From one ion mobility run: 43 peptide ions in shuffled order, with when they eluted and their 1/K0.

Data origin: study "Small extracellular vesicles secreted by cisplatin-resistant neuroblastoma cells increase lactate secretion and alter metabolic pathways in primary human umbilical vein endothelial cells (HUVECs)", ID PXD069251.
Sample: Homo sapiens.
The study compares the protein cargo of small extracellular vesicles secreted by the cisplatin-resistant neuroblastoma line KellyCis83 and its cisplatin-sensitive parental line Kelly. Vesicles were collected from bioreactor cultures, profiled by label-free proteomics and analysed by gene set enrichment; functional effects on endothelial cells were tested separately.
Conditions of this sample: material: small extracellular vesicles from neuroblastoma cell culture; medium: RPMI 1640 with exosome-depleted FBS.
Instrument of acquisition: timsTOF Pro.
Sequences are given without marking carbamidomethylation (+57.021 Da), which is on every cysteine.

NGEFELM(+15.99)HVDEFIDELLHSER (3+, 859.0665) RT 57.1 min; 1/K0 = 1.058
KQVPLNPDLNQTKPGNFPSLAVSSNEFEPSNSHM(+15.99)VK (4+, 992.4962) RT 33.9 min; 1/K0 = 1.162
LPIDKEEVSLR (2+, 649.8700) RT 23.7 min; 1/K0 = 0.987
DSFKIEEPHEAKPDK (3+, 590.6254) RT 14.6 min; 1/K0 = 0.851
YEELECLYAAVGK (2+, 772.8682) RT 40.3 min; 1/K0 = 1.039
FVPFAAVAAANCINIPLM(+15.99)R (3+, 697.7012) RT 51.3 min; 1/K0 = 0.979
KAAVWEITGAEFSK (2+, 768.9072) RT 32.3 min; 1/K0 = 1.028
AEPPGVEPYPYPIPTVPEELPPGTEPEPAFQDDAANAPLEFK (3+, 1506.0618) RT 54.0 min; 1/K0 = 1.187
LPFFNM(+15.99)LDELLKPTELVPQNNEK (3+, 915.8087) RT 56.9 min; 1/K0 = 0.997
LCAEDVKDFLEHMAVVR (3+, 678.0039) RT 49.2 min; 1/K0 = 0.928
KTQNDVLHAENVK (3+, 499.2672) RT 10.7 min; 1/K0 = 0.834
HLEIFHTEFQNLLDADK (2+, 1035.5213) RT 42.3 min; 1/K0 = 1.215
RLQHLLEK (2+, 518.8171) RT 10.3 min; 1/K0 = 0.896
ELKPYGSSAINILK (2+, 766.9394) RT 31.2 min; 1/K0 = 1.044
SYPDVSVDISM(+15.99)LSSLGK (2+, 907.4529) RT 45.1 min; 1/K0 = 1.109
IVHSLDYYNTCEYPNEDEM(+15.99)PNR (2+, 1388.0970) RT 25.9 min; 1/K0 = 1.276
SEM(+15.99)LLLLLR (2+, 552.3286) RT 44.4 min; 1/K0 = 0.900
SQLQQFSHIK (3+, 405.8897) RT 17.6 min; 1/K0 = 0.721
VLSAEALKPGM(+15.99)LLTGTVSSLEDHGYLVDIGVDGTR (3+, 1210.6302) RT 52.8 min; 1/K0 = 1.221
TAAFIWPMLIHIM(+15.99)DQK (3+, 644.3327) RT 51.4 min; 1/K0 = 0.900
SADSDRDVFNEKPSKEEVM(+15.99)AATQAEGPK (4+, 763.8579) RT 21.1 min; 1/K0 = 0.976
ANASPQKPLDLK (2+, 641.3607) RT 14.0 min; 1/K0 = 0.965
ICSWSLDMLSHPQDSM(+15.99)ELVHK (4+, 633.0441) RT 37.3 min; 1/K0 = 0.873
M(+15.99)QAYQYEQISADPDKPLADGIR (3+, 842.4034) RT 31.1 min; 1/K0 = 1.033
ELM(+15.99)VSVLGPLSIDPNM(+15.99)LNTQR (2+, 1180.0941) RT 49.6 min; 1/K0 = 1.258
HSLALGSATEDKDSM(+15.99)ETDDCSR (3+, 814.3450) RT 13.6 min; 1/K0 = 0.936
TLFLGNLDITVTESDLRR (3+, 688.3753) RT 46.3 min; 1/K0 = 0.958
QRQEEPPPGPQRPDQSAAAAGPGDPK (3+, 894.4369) RT 12.8 min; 1/K0 = 0.950
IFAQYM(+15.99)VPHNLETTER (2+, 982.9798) RT 28.7 min; 1/K0 = 1.169
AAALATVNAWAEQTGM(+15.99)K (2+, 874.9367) RT 33.3 min; 1/K0 = 1.173
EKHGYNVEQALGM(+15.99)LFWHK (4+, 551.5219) RT 41.3 min; 1/K0 = 0.821
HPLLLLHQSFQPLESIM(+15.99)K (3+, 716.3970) RT 38.4 min; 1/K0 = 0.936
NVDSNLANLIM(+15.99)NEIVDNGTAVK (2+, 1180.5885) RT 51.7 min; 1/K0 = 1.284
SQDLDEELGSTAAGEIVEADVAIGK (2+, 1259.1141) RT 49.1 min; 1/K0 = 1.283
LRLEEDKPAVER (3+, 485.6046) RT 14.4 min; 1/K0 = 0.827
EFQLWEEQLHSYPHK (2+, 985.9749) RT 31.5 min; 1/K0 = 1.158
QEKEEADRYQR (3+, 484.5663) RT 8.6 min; 1/K0 = 0.782
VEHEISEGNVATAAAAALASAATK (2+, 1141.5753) RT 41.5 min; 1/K0 = 1.257
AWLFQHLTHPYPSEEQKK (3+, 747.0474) RT 28.0 min; 1/K0 = 0.942
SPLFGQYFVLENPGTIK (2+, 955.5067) RT 50.1 min; 1/K0 = 1.175
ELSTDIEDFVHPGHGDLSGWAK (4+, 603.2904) RT 41.3 min; 1/K0 = 0.920
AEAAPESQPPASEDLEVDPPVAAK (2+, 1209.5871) RT 30.6 min; 1/K0 = 1.234
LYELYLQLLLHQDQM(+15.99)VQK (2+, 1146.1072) RT 49.5 min; 1/K0 = 1.349